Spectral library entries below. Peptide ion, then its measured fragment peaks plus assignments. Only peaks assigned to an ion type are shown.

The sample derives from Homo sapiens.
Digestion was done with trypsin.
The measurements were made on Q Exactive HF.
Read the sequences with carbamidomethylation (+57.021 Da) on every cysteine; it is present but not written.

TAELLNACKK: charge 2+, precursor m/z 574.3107
102.055 (138) E immonium
129.103 (1000) y1-18
130.086 (196) y1-17
145.097 (975) a2
147.113 (586) y1
173.092 (950) b2
302.135 (728) b3
415.225 (152) b4
479.265 (243) y8-18^2
506.273 (215) y4
620.317 (220) y5
733.398 (603) y6
846.479 (546) y7
975.526 (478) y8
Confidence: 0.99